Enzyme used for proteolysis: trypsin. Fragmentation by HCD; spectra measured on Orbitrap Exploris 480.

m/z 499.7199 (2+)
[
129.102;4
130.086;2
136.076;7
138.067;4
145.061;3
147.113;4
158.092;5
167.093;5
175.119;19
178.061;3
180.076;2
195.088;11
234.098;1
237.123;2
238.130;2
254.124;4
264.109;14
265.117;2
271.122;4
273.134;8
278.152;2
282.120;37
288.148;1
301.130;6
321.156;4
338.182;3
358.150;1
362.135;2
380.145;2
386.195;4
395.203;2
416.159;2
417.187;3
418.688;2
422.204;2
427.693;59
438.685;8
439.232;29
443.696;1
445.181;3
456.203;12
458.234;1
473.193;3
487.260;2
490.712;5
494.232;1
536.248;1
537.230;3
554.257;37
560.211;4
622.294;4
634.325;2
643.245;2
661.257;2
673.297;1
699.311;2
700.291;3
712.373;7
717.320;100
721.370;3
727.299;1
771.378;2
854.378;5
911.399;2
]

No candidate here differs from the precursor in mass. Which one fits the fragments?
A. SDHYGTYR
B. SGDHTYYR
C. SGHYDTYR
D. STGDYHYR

Answer: C
A count of matched b and y ions gives 7 for A, 8 for B, 14 for C and 5 for D.

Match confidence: near certain, 99%
Annotation:
136.076,imm Y
145.061,b2
158.092,y1-NH3
167.093,int. GH-CO
175.119,y1
195.088,int. GH
237.123,int. TY-CO
254.124,a3
264.109,b3-H2O
265.117,int. TY
273.134,int. HY-CO
282.120,b3
301.130,int. HY
321.156,y2-NH3
338.182,y2
358.150,int. GHY
362.135,int. YDT-H2O
380.145,int. YDT
416.159,int. HYD
417.187,a4
418.688,y6-H2O++
422.204,y3-NH3
427.693,y6++
439.232,y3
445.181,b4
456.203,y7++
490.712,prec-H2O++
536.248,y4-H2O
537.230,y4-NH3
554.257,y4
560.211,b5
643.245,b6-H2O
661.257,b6
699.311,y5-H2O
700.291,y5-NH3
717.320,y5
854.378,y6
911.399,y7